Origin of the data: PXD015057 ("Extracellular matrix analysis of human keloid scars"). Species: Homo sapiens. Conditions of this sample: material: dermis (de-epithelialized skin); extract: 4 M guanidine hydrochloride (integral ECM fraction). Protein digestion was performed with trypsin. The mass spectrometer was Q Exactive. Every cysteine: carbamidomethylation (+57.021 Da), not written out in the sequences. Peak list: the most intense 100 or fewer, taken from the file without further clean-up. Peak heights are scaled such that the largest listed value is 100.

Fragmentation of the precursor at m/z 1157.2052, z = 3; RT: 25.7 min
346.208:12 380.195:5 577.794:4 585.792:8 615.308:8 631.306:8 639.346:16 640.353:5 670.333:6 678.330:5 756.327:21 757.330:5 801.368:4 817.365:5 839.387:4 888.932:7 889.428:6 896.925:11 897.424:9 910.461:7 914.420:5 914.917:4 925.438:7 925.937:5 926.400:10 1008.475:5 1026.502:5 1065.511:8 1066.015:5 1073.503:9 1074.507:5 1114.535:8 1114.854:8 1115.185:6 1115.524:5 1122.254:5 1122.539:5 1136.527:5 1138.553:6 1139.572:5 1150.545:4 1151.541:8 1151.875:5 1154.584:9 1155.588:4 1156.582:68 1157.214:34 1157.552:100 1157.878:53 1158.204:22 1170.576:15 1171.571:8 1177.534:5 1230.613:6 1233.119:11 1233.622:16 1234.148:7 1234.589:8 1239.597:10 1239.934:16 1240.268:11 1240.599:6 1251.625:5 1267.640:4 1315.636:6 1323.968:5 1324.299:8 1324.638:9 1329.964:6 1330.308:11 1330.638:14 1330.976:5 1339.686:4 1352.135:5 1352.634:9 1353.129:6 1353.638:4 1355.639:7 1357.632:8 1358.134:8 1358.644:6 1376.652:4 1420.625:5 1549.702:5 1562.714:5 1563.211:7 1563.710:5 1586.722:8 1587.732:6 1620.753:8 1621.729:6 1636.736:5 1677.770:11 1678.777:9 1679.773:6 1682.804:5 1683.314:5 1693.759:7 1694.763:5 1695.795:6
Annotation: y4 346.208 | y7 631.306 | y9 817.365 | y12 1073.503 | y13 1170.576 | y13^2 585.792 | y15 1355.639 | y15^2 678.330 | y19 1695.795 | y20^2 896.925 | y21^2 925.438 | y31^2 1357.632 | b8 756.327 | b10 926.400 | b13 1177.534 | b17 1549.702 | b18 1620.753 | b19 1677.770 | b19^2 839.387 | b35^2 1562.714 | y26-17^2 1138.553 | precursor-17^3 1151.541 | precursor^3 1157.214 | int PGPAG 380.195 | b8 M+1 757.330 | y20^2 M+1 897.424 | y21^2 M+1 925.937 | y12 M+1 1074.507 | precursor-17^3 M+1 1151.875 | precursor^3 M+1 1157.552 | precursor^3 M+2 1157.878 | precursor^3 M+3 1158.204 | y13 M+1 1171.571 | y31^2 M+1 1358.134 | y31^2 M+2 1358.644 | b35^2 M+1 1563.211 | b35^2 M+2 1563.710 | b19 M+1 1678.777 | b19 M+2 1679.773
Peptide: GAP[Oxidation]GDRGEP[Oxidation]GPPGPAGFAGPPGADGQPGAKGEP[Oxidation]GDAGAK 35% / none of these 65%